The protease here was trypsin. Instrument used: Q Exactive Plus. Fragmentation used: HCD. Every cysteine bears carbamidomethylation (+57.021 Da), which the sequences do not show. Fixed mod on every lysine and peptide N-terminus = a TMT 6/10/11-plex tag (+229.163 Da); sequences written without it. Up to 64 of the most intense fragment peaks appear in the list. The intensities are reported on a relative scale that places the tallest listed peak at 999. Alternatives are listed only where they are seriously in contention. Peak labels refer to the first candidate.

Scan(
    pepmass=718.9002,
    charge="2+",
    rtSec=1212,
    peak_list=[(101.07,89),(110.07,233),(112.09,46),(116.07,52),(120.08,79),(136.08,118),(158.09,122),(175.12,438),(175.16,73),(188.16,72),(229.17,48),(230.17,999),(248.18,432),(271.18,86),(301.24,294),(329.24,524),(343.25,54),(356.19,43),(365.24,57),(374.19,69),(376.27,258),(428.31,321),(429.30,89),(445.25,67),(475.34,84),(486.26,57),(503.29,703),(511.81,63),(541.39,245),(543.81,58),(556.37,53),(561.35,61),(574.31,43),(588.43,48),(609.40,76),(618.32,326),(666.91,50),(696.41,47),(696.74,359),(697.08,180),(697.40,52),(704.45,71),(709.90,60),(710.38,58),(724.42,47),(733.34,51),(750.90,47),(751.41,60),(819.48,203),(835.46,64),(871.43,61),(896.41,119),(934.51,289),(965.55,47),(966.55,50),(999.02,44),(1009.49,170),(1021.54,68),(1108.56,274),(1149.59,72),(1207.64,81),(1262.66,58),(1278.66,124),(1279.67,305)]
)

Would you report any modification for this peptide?
None.

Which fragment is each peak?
[(101.07, "imm. Q"), (112.09, "imm. R-NH3"), (136.08, "imm. Y"), (158.09, "y1-NH3+"), (175.12, "y1+"), (230.17, "whole tag"), (271.18, "y2-NH3+"), (301.24, "a1+"), (329.24, "b1+"), (428.31, "b2+"), (503.29, "y4+"), (541.39, "b3+"), (618.32, "y5+"), (704.45, "b4+"), (709.90, "p-H2O++"), (733.34, "y6+"), (819.48, "b5+"), (896.41, "y7+"), (934.51, "b6+"), (1009.49, "y8+"), (1021.54, "b7+"), (1108.56, "y9+"), (1149.59, "b8+")]

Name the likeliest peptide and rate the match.
VVLYDDSQIR, confident